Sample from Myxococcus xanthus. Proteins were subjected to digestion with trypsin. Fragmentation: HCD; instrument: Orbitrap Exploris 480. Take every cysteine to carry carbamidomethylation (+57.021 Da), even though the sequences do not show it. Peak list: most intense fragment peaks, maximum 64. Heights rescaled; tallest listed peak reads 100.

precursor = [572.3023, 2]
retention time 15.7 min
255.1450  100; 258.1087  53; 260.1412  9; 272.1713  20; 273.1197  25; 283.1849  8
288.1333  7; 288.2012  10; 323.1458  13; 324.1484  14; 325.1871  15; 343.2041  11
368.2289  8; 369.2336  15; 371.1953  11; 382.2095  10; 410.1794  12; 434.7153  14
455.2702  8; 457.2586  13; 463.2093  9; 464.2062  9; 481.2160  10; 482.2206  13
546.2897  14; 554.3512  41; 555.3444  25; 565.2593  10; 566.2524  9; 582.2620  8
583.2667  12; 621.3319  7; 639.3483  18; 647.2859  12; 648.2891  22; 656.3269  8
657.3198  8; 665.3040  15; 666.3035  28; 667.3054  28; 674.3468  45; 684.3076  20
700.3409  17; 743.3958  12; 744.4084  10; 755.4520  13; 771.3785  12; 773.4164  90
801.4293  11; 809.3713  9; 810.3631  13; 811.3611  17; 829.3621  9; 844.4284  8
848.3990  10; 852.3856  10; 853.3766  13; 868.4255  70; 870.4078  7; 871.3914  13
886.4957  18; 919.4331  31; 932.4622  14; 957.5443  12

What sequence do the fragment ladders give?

The precursor appears at m/z 572.3023 with charge 2+; its neutral mass is 1142.590 Da.

y series (read from the C-terminus; start 19.018, water plus a proton):
y2 288.2012: +269.1834 = possibly L/I + R
y4 546.2897: +258.0885 = tentatively E + E
y5 674.3468: +128.0571 = Q
y6 773.4164: +99.0696 = V
y7 886.4957: +113.0793 = L/I
y8 957.5443: +71.0486 = A
Mass difference, last y ion to MH+: 186.05 = possibly A + D, or E + G

b-ion series, N-terminus onward, starting at 1.007 (a proton):
b ion 258.1087: +257.1014 = possibly A + W, or C(+57.02) + P, or E + Q
b ion 371.1953: +113.0866 = L/I

Reading, N- to C-terminus: <gap 186.05>ALVQ<gap 258.0885><gap 269.1834> (unresolved stretches are given as masses). Each L may be isoleucine.

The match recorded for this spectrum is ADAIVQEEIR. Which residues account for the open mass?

186.05: AD, 186.064 by calculation
258.0885: EE, 258.085 by calculation
269.1834: IR, 269.185 by calculation
Whole peptide: calculated 1142.593 Da, measured 1142.590.

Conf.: 99%
Peak labels: 288.20 [y2] | 546.29 [y4] | 674.35 [y5] | 773.42 [y6] | 886.50 [y7] | 957.54 [y8] | 258.11 [b3] | 371.20 [b4] | 656.33 [y5-18] | 657.32 [y5-17]